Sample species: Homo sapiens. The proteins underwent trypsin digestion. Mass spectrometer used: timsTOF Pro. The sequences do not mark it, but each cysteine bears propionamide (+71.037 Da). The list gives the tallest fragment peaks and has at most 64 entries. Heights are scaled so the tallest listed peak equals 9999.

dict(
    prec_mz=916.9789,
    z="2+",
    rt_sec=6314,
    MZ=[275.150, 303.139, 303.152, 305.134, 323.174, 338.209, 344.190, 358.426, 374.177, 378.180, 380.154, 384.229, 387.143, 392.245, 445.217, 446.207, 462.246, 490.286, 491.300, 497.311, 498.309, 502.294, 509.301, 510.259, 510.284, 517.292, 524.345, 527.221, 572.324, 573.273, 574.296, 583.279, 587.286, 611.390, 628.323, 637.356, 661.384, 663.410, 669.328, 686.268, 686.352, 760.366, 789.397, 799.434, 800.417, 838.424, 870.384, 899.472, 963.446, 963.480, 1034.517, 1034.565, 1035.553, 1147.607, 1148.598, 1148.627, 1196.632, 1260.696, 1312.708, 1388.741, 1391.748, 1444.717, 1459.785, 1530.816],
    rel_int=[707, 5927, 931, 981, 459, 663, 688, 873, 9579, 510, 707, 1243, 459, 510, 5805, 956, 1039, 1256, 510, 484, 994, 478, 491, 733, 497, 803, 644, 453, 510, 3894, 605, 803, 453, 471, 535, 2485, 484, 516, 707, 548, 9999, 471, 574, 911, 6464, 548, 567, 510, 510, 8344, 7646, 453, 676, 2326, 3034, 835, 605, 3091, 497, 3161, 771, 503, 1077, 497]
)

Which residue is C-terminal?
Lysine, written K.

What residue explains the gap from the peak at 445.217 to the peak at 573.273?
Taking the difference yields 128.056, in agreement with glutamine (Q), residue mass 128.059.

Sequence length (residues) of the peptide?
Its length is 15 residues.

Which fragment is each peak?
490.286: y_4; 637.356: y_5 +F; 800.417: y_6 +Y; 963.480: y_7 +Y; 1034.517: y_8 +A; 1147.607: y_9 +L; 574.296: y_9²⁺; 1260.696: y_10 +L; 1388.741: y_11 +Q; 1459.785: y_12 +A; 1530.816: y_13 +A; 303.139: b_2 +[Acetyl]-M[Oxidation]I; 374.177: b_3 +A; 445.217: b_4 +A; 573.273: b_5 +Q; 686.352: b_6 +L; 799.434: b_7 +L; 1444.717: b_12; 669.328: b_6-NH3

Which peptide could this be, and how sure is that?
[Acetyl]-M[Oxidation]IAAQLLAYYFTELK
Probability correct: 0.99
Lower-ranked matches: none

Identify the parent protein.
Hexokinase-1 (HK1, P19367), residues 1 to 15.

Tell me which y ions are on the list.
y4, y5, y6, y7, y8, y9, y10, y11, y12 and y13.

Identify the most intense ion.
The peak at m/z 686.352 is the ion b_6, which here means the first 6 residues (MIAAQL), charge 1+.

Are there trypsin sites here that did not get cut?
Zero.